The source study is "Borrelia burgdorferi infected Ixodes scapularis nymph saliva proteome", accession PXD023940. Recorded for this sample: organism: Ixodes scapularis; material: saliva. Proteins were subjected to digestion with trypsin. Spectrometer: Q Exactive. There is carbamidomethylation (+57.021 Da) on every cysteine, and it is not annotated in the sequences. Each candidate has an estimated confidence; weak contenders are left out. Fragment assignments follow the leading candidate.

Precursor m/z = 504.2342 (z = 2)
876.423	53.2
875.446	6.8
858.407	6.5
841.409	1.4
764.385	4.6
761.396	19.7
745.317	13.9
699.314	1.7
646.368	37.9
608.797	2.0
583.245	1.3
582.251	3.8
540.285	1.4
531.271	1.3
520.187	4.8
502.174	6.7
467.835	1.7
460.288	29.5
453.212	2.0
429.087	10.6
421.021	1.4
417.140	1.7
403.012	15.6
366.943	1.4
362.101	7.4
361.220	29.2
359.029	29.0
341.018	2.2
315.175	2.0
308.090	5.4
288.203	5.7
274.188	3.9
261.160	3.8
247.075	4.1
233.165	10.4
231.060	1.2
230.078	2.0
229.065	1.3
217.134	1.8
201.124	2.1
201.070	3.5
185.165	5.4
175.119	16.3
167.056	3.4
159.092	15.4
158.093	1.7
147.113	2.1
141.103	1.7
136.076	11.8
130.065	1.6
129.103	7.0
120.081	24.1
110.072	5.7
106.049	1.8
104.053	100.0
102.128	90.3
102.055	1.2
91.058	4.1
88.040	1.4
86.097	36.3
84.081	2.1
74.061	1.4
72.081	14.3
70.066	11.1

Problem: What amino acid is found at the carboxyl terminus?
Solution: Arginine, R.

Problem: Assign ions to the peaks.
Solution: 72.081 -> imm(V), 88.040 -> imm(D), 104.053 -> imm(M), 158.093 -> y1-NH3, 159.092 -> imm(W), 175.119 -> y1, 229.065 -> b2-H2O, 231.060 -> int(N[Deamidated]D), 247.075 -> b2, 274.188 -> y2, 315.175 -> y5-NH3 2+, 361.220 -> y3, 362.101 -> b3, 417.140 -> int(N[Deamidated]DW), 460.288 -> y4, 646.368 -> y5, 761.396 -> y6, 858.407 -> y7-H2O, 876.423 -> y7

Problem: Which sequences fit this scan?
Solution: MN[Deamidated]DWVSVR (prob. 0.99)

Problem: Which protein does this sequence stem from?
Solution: Lysosomal acid phosphatase, putative (8028036, B7PCV9, Ixodes scapularis), residues 190 to 197.